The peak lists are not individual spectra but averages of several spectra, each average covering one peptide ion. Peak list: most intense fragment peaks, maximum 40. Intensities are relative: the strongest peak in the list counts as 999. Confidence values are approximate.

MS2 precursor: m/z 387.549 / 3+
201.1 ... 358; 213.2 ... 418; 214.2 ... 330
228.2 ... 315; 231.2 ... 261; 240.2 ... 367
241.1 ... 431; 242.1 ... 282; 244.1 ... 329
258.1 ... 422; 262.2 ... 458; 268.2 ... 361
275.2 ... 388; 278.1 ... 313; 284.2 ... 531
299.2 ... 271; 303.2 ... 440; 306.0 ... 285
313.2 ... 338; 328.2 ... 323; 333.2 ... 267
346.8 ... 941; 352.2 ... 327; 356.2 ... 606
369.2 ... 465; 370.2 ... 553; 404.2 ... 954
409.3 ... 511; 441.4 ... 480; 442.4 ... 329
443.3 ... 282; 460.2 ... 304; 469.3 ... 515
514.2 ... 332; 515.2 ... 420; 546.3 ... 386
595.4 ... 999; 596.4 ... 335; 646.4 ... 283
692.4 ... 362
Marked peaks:
* 228.2 = b2
* 262.2 = y2
* 299.2 = b3
* 346.8 = y6++
* 356.2 = b4
* 409.3 = y3
* 469.3 = b5
* 595.4 = y5
* 596.4 = y5 13C
* 692.4 = y6
Match: KVAGIPGEFDK (prob. 0.99)
Modified residues: none
Calculated monoisotopic mass: 1159.6237 Da
Intensity explained: 31%
Bonds covered: 7 of 10
Taxon: Escherichia coli
Order not fixed by the main ion series: K1-V2, G7-E8, D10-K11

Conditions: Organism of origin: Escherichia coli. Note that fragmentation was by HCD. Expect fragment mass errors of up to 0.5 m/z.